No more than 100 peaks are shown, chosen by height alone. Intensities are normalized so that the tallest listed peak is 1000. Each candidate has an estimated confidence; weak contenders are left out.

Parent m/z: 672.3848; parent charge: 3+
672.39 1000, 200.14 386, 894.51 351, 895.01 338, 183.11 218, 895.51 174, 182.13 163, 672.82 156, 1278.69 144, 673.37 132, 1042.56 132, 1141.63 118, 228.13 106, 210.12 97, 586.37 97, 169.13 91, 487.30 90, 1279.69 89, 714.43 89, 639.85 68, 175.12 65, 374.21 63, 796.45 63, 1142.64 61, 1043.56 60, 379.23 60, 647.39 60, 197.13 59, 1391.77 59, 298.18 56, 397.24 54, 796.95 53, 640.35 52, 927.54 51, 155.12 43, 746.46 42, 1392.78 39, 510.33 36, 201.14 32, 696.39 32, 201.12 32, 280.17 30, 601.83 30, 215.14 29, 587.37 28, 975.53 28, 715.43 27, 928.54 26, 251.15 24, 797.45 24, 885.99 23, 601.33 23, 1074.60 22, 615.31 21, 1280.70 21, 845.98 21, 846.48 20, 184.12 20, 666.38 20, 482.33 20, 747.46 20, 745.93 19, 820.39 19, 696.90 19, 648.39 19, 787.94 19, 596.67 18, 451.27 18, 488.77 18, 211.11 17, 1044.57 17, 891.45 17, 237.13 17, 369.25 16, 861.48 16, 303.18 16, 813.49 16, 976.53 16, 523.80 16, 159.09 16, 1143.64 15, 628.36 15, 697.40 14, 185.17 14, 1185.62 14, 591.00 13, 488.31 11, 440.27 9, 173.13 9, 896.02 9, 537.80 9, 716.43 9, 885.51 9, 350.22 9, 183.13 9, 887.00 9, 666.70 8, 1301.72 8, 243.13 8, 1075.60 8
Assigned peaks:
175.12	y1
303.18	y2
374.21	y3
487.30	y4
586.37	y5
714.43	y6
813.49	y7
927.54	y8
1042.56	y9
1141.63	y10
1278.69	y11
639.85	y11++
1391.77	y12
696.39	y12++
745.93	y13++
796.45	y14++
845.98	y15++
894.51	y16++
596.67	y16+++
228.13	b2
601.83	b11++
1301.72	b12
787.94	y14-NH3++
885.51	y16-H2O++
885.99	y16-NH3++
210.12	b2-H2O
211.11	b2-NH3
1185.62	b11-NH3
200.14	a2
666.38	p-H2O+++
672.39	p+++
169.13	VP-CO internal
173.13	VT-CO internal
183.11	VT-H2O internal
197.13	VP internal
201.12	VT internal
237.13	HV internal
251.15	LH internal
280.17	PVT-H2O internal
298.18	PVT internal
350.22	VLH internal
397.24	VPVT internal
451.27	TVLH internal
510.33	PVTVL internal
647.39	PVTVLH internal
184.12	VT-H2O internal isotope
201.14	a2 isotope
587.37	y5 isotope
640.35	y11++ isotope
648.39	PVTVLH internal isotope
696.90	y12++ isotope
697.40	y12++ 2nd isotope
715.43	y6 isotope
716.43	y6 2nd isotope
796.95	y14++ isotope
797.45	y14++ 2nd isotope
846.48	y15++ isotope
895.01	y16++ isotope
895.51	y16++ 2nd isotope
896.02	y16++ 3rd isotope
1043.56	y9 isotope
1044.57	y9 2nd isotope
1142.64	y10 isotope
1143.64	y10 2nd isotope
1279.69	y11 isotope
1280.70	y11 2nd isotope
1392.78	y12 isotope
Peptide: QVPVTVLHVDNVQVIAQR
Est. probability: 99%
Elemental formula: C89H151N27O26
Monoisotopic mass: 2014.1324 Da
Mass error: +0.1 ppm
Bonds covered: 16 of 17
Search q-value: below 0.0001
Measured neutral mass: 2014.133 Da
Residues the ladder does not order: Q1-V2

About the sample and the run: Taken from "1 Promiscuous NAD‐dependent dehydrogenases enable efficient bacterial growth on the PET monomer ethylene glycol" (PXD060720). Species of origin: Paracoccus denitrificans SD1. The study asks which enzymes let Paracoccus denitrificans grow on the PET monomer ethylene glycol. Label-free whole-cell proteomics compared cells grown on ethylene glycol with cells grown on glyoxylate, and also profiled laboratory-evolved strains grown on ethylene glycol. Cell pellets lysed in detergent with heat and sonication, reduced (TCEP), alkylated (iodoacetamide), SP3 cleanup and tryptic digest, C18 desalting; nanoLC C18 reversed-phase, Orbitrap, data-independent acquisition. Conditions of this sample: material: cells. The proteins had been digested by trypsin. Mass spectrometer Orbitrap Exploris 480, fragmentation HCD.